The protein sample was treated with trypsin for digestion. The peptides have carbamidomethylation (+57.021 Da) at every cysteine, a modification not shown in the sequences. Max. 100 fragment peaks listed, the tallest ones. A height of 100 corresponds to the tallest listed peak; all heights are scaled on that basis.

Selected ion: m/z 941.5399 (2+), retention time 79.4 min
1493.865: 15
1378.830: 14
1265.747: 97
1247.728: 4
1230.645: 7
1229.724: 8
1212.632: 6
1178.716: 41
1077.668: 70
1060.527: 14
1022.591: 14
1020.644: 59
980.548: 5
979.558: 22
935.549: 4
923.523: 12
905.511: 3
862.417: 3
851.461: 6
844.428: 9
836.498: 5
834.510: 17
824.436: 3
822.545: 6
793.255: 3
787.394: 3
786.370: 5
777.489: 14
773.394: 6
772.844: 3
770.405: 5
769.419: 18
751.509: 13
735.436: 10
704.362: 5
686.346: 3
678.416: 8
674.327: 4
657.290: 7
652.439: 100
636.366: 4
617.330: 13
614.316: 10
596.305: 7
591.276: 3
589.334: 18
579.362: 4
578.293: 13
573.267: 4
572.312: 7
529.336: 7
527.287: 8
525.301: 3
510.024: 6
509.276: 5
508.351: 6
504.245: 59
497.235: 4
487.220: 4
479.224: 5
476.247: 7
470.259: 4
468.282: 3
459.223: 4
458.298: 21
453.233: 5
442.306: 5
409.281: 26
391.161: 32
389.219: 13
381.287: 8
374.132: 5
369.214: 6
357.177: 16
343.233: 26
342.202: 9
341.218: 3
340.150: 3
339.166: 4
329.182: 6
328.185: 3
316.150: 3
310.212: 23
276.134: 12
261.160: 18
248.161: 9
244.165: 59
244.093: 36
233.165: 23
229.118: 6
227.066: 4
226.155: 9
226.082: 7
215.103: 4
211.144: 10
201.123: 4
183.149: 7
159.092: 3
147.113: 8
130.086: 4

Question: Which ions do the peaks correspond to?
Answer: y1 +K (147.113); y2 +P (244.165); y3 +V (343.233); y4 +V (442.306); y6 +PL (652.439); y7 +V (751.509); y8 +A (822.545); y10 +PT (1020.644); y11 +G (1077.668); y12 +T (1178.716); y13 +S (1265.747); y14 +I (1378.830); y15 +D (1493.865); b2 +LF (261.160); b3 +Q (389.219); b4 +D (504.245); b5 +I (617.330); b6 +S (704.362); b10 (1060.527); b12 +AV (1230.645); y1-NH3 (130.086); y2-H2O (226.155); y13-H2O (1247.728); b4-NH3 (487.220); b6-H2O (686.346); b7-H2O (787.394); b8-H2O (844.428); b12-H2O (1212.632); a2 (233.165); a4 (476.247); a5 (589.334); internal PL-CO (183.149); internal IS (201.123); internal PL (211.144); internal DI (229.118); internal QD (244.093); internal FQ (276.134); internal VPL (310.212); internal DIS (316.150); internal QDI (357.177); internal PTAV (369.214); internal FQD (391.161); internal VPLV (409.281)

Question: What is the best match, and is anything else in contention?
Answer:
* LFQDISTGPTAVPLVVPK (99%)

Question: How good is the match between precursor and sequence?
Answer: Computed m/z 941.5379, giving +2.2 ppm error.

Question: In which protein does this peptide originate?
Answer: Nitrogen regulatory protein areA GATA-like domain-containing protein (SMACR_05028, A0A8S8ZZP6), residues 77 to 94.